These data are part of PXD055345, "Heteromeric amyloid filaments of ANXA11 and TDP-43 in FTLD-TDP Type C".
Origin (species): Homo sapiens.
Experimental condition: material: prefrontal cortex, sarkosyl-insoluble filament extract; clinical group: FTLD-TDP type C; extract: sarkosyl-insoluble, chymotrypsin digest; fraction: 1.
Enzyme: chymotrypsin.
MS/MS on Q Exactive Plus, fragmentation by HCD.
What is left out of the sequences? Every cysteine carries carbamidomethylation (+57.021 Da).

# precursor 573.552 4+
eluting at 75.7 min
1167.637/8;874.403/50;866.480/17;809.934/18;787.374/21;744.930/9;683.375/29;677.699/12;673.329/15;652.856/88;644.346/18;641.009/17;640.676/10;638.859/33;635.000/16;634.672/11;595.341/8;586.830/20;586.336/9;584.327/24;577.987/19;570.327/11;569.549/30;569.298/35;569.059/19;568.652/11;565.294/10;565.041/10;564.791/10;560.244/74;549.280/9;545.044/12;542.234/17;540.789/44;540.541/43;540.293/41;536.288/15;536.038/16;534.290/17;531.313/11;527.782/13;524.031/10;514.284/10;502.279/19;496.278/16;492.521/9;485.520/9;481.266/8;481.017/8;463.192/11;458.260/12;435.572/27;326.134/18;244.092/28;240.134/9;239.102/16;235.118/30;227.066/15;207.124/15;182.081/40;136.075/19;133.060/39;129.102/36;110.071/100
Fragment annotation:
y1 182.081
y2 239.102
y3 326.134
y4 463.192
y5 560.244
y6 673.329
y7 787.374
y8 874.403
y17+++ 640.676
y18+++ 683.375
b2 244.092
b9++ 527.782
b10 1167.637
b10++ 584.327
b11++ 652.856
b11+++ 435.572
b13+++ 502.279
b14++ 809.934
b14+++ 540.293
b15++ 866.480
b15+++ 577.987
y5-H2O 542.234
b2-NH3 227.066
b11-NH3++ 644.346
precursor-NH3++++ 569.298
int PH-CO 207.124
int PH 235.118
imm H 110.071
imm Y 136.075
precursor-NH3++++ 13C 569.549
y17+++ 13C 641.009
Candidate sequences:
- DQKQELGRVIHLSNLPHSGY (prob. 0.99)
Molecular formula: C100H159N31O31
Share of listed intensity explained: 63%
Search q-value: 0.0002
Protein match: Matrin-3 (MATR3, P43243)
Residues: 489-508
Neutral mass: 2290.179 Da
Stretches of unproven order: D1-Q2, Q4-V9